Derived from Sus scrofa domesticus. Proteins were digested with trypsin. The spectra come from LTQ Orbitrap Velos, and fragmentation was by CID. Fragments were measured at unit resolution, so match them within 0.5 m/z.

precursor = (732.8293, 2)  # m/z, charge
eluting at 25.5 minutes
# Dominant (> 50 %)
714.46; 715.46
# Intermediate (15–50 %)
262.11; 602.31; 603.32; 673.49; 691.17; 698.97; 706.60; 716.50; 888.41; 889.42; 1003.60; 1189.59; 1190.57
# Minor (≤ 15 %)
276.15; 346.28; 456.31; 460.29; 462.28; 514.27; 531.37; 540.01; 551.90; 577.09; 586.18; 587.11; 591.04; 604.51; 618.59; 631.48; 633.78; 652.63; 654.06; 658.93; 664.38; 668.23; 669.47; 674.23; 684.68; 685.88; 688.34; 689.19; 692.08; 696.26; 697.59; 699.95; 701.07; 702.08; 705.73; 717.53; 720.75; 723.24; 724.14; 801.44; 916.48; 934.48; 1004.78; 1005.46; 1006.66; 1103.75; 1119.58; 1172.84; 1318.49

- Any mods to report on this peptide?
  Yes; oxidation on M1.

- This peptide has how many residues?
  Its length is 13 residues.

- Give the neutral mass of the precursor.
  It comes to 1463.644 Da, via (m/z − 1.00728) × 2.

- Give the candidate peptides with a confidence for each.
  M[Oxidation]QWDSQAAANAQK
ID confidence: 99%

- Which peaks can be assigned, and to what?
    1189.59 y(11)
  888.41 y(9)
  1003.60 y(10)
  889.42 y(9)+i
  602.31 y(6)
  673.49 y(7)
  514.27 y(5)-NH3
  460.29 y(4)
  462.28 b(3)
  1318.49 b(12)
  531.37 y(5)
  577.09 b(4)
  1119.58 b(10)
  1004.78 y(10)+i
  1005.46 b(9)
  801.44 y(8)
  724.14 parent-H2O^2
  934.48 b(8)
  346.28 y(3)
  664.38 b(5)
  276.15 b(2)
  916.48 b(8)-H2O

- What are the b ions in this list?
  b2, b3, b4, b5, b8, b9, b10 and b12.

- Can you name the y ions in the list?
  y3, y4, y5, y6, y7, y8, y9, y10 and y11.